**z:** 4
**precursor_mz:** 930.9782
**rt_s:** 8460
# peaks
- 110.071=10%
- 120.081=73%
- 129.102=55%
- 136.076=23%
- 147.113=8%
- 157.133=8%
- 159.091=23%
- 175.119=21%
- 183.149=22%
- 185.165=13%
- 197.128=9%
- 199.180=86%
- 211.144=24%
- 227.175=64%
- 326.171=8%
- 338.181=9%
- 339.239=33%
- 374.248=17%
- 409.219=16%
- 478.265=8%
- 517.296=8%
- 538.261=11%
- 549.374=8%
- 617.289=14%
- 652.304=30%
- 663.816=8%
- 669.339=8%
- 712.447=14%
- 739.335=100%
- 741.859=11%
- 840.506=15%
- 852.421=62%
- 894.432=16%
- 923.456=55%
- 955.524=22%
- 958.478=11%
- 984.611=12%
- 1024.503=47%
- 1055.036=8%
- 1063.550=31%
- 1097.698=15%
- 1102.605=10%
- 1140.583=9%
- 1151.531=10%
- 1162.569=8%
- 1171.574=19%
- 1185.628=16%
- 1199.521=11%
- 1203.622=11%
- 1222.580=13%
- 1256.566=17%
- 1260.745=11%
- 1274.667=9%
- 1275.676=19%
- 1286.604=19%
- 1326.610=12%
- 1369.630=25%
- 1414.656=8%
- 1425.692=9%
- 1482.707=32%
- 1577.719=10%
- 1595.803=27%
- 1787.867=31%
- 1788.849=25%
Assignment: LLFAWEGWHDAVGIPLKPLYQDFTAISNEAYR, 99%
Monoisotopic mass: 3719.8777 Da | Intensity explained: 71% | Bond coverage: 21 of 31 | Measured neutral mass: 3719.884 Da
Annotated peaks:
175.119,y1
338.181,y2
409.219,y3
538.261,y4
652.304,y5
739.335,y6
852.421,y7
923.456,y8
1024.503,y9
1171.574,y10
1286.604,y11
1414.656,y12
1577.719,y13
1787.867,y15
894.432,y15 2+
958.478,y16 2+
1063.550,y18 2+
227.175,b2
374.248,b3
663.816,b11 2+
1425.692,b12
1482.707,b13
741.859,b13 2+
1595.803,b14
1055.036,y18-NH3 2+
199.180,a2
183.149,IP-CO internal
211.144,IP internal
339.239,PLK internal
549.374,PLKPL internal
617.289,PLYQD internal
110.071,imm(H)
120.081,imm(F)
136.076,imm(Y)
159.091,imm(W)

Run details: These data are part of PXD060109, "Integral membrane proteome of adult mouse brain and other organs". Taxonomy: Mus musculus. The proteins underwent trypsin digestion.